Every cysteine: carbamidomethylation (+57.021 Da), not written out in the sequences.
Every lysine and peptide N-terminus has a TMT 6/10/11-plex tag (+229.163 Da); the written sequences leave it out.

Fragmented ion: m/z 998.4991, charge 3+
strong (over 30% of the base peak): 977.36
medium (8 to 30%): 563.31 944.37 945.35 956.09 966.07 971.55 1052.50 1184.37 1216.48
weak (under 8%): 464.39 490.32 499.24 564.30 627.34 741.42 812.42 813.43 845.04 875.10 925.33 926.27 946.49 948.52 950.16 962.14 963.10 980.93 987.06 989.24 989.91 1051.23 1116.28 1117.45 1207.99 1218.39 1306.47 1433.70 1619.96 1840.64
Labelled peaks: {"y2 +NK": 490.32, "y3 +H": 627.34, "y4 +N": 741.42, "y5 +A": 812.42, "y6 +L": 925.33, "y9 +SM(+15.99)F": 1306.47, "y13^2": 875.10, "y19^2": 1216.48, "b3 +M(+15.99)AD": 563.31, "b19^2": 1184.37, "y16-H2O^2": 1051.23, "b7-NH3": 971.55, "b3+i": 564.30, "y5+i": 813.43}
First choice: M(+15.99)ADPQSIQESQNLSM(+15.99)FLANHNK
Probability correct: 0.90
Modifications: oxidation on M1 and oxidation on M15; Elemental formula: C121[13C]8H207N33[15N]2O42S2; Monoisotopic mass: 2992.4788 Da; Error: -1.1 ppm; Bond coverage: 8 of 21; Organism: Homo sapiens; Observed mass: 2992.475 Da; Stretches of unproven order: M1-D3, P4-E9, S10-L13, S14-F16, N21-K22

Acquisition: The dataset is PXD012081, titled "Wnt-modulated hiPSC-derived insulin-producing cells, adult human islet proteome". The biological source of the sample is Homo sapiens. Sample details: run type: fraction series; material: hiPSC-derived pancreatic endocrine cells and adult pancreatic islets (mixed in TMT pool); extract: basic pH reversed-phase peptide fraction. Digestion protease: trypsin. The peptide ions were fragmented by CID; the mass spectrometer was Orbitrap Fusion. Fragments were measured at unit resolution, so match them within 0.5 m/z.